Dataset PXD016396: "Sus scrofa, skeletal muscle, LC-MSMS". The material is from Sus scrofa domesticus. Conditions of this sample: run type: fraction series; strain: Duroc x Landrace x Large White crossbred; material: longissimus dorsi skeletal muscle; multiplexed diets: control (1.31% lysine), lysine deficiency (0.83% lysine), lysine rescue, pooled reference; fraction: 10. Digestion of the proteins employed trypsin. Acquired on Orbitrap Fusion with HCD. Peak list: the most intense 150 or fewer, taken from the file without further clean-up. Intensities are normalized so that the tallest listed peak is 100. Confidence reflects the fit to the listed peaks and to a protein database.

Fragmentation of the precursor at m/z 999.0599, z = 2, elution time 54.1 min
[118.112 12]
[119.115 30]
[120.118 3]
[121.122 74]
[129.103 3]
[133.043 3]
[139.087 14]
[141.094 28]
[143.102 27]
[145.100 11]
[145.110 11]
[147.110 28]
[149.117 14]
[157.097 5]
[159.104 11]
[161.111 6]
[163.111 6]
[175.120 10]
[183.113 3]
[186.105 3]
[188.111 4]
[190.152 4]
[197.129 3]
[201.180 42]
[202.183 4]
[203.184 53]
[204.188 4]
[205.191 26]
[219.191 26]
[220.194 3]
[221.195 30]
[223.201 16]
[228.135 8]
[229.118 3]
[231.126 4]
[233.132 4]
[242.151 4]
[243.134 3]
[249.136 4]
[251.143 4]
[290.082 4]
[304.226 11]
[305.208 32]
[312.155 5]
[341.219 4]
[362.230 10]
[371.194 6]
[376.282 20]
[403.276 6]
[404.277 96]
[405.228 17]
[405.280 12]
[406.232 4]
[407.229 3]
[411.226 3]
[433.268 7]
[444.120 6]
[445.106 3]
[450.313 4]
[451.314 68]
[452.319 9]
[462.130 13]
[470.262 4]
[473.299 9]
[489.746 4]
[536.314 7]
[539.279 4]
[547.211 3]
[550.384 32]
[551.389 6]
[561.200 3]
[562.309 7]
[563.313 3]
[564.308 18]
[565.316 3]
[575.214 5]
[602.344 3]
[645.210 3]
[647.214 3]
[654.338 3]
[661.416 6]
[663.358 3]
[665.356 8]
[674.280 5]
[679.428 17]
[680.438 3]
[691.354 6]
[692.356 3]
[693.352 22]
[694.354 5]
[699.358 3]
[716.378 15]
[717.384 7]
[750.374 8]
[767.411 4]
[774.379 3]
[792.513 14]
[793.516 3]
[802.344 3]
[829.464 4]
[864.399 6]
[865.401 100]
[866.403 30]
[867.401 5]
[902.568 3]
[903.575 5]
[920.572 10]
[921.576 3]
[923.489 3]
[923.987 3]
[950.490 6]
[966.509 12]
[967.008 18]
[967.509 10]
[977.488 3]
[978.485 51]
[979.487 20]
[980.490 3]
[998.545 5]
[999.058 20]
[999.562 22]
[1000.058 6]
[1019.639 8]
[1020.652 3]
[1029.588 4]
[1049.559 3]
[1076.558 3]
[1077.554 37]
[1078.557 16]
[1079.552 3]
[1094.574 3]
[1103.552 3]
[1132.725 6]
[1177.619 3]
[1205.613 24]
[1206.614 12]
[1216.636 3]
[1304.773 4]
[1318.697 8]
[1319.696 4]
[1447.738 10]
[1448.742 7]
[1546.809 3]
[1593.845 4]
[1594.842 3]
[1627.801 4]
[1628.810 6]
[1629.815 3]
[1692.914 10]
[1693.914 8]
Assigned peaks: 451.314 y1 | 550.384 y2 | 679.428 y3 | 792.513 y4 | 920.572 y5 | 1019.639 y6 | 1132.725 y7 | 1304.773 y9 | 1593.845 y11 | 404.277 b1 | 564.308 b2 | 693.352 b3 | 750.374 b4 | 865.401 b5 | 978.485 b6 | 1077.554 b7 | 1205.613 b8 | 1318.697 b9 | 1447.738 b10 | 1546.809 b11 | 661.416 y3-18 | 902.568 y5-18 | 376.282 a1 | 536.314 a2 | 665.356 a3 | 950.490 a6 | 1049.559 a7 | 1177.619 a8 | 999.058 parent^2+ | 228.135 internal VQ | 229.118 internal DI | 242.151 internal QL | 243.134 internal LE | 290.082 internal C(cam)E | 341.219 internal IVQ | 371.194 internal QLE | 462.130 internal C(cam)EGD | 470.262 internal VQLE | 133.043 immonium C(cam) | 118.112 reporter ion | 119.115 reporter ion | 120.118 reporter ion | 121.122 reporter ion | 405.280 b1 iso1 | 452.319 y1 iso1 | 551.389 y2 iso1 | 565.316 b2 iso1 | 694.354 b3 iso1 | 793.516 y4 iso1 | 866.403 b5 iso1 | 867.401 b5 iso2 | 921.576 y5 iso1 | 979.487 b6 iso1 | 980.490 b6 iso2 | 999.562 parent^2+ iso1 | 1000.058 parent^2+ iso2 | 1078.557 b7 iso1 | 1079.552 b7 iso2 | 1206.614 b8 iso1 | 1319.696 b9 iso1 | 1448.742 b10 iso1 | 1594.842 y11 iso1
Candidate sequences:
  (itraq8)-VC(cam)EGDIVQLEVK(itraq8) | 99%
PTMs: an iTRAQ 8-plex tag on the N-terminus, carbamidomethylation on C2 and an iTRAQ 8-plex tag on K12
Mass error: -3.6 ppm
Share of listed intensity explained: 56%
Bond coverage: 11 of 11
Residues whose order the peaks leave open: none
Probably co-isolated: (itraq8)-GAEEM(ox)ETVIPVDVMR/2 at m/z 998.50, with 175.120 y1 | 405.228 y3 | 433.268 b2 | 562.309 b3 | 691.354 b4 | 716.378 y6 | 829.464 y7